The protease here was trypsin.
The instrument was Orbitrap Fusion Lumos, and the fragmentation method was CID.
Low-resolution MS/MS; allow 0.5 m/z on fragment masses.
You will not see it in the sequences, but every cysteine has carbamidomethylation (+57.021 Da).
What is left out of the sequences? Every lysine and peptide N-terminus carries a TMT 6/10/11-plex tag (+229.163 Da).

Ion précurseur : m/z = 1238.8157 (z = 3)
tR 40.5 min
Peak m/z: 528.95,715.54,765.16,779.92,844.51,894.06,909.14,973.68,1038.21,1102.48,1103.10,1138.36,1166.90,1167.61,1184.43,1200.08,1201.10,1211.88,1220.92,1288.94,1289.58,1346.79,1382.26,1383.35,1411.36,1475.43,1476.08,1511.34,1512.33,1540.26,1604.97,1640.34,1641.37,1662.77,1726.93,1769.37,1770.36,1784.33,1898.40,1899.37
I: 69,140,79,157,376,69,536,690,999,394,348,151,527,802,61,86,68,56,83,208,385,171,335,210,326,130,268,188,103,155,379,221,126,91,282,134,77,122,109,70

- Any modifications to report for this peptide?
  No modifications to list.

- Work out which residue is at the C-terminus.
  Glutamate, written E.

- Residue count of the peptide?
  Length: 26 residues.

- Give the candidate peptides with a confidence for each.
  KNEPEDEEEEEEEEEDEDEEEEDEDE
Confidence: 99%

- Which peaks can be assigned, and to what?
  528.95 b5++ | 715.54 b8++ | 765.16 y6+ | 779.92 b9++ | 844.51 b10++ | 894.06 y7+ | 909.14 b11++ | 973.68 b12++ | 1038.21 b13++ | 1102.48 b14++ | 1138.36 y9+ | 1166.90 b15++ | 1288.94 b17++ | 1346.79 b18++ | 1382.26 y11+ | 1383.35 y11+ isotope | 1411.36 b19++ | 1476.08 b20++ | 1511.34 y12+ | 1512.33 y12+ isotope | 1540.26 b21++ | 1604.97 b22++ | 1640.34 y13+ | 1641.37 y13+ isotope | 1726.93 b24++ | 1769.37 y14+ | 1770.36 y14+ isotope | 1784.33 b25++ | 1898.40 y15+ | 1899.37 y15+ isotope

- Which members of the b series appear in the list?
  b5, b8, b9, b10, b11, b12, b13, b14, b15, b17, b18, b19, b20, b21, b22, b24 and b25.

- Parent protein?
  High mobility group protein B2 (HMGB2, P17741), residues 184 to 209; it is shared, with other genes numbering 1.

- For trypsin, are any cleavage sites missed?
  1 missed, following K1.